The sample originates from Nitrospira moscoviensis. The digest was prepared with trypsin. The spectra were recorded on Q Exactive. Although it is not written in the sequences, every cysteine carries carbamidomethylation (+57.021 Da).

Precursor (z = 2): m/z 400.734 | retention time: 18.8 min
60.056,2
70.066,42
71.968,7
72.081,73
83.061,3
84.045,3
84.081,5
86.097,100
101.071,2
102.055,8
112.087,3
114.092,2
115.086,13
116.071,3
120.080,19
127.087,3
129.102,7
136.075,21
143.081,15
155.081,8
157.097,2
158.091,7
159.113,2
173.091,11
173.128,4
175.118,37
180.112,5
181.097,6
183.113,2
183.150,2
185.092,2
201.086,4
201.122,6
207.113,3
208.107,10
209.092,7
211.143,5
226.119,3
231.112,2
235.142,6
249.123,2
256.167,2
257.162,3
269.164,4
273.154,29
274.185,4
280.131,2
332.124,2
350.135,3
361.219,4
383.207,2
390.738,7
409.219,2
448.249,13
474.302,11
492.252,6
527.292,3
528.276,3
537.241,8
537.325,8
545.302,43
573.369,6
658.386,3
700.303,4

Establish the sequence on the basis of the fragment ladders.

Precursor (2+) at m/z 400.734: neutral mass 799.453 Da.

y series, C-terminal end first, starting from the mass of water plus a proton (19.018):
y1 175.118: +156.100 = R
y2 274.185: +99.067 = V
y3 361.219: +87.034 = S
y4 448.249: +87.030 = S
y5 545.302: +97.053 = P
y6 658.386: +113.084 = L/I
MH+ exceeds the last y ion by 142.07, corresponding to maybe A + A

b series, N-terminal residue first, counted from a proton (1.007):
b2 143.081: +142.074 = maybe A + A
b3 256.167: +113.086 = L/I

These steps get as far as [142.074]LPSSVR, leaving the gaps open. Leu and Ile weigh the same, so both are written L.

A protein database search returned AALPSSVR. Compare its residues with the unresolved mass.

AA accounts for the 142.074 gap (calc. 142.074).
Peptide mass: 799.455 Da (calculated).

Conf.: very strong, 99%
Explained peaks:
- 86.097: immonium L/I
- 72.081: immonium V
- 545.302: y(5)
- 70.066: immonium P
- 175.118: y(1)
- 273.154: y(5)++
- 143.081: b(2)
- 448.249: y(4)
- 115.086: a(2)
- 158.091: y(1)-NH3
- 211.143: LP internal
- 361.219: y(3)
- 274.185: y(2)
- 257.162: y(2)-NH3
- 112.087: immonium R-NH3
- 658.386: y(6)
- 528.276: y(5)-NH3
- 185.092: PS internal
- 256.167: b(3)
- 157.097: PS-CO internal
- 183.150: LP-CO internal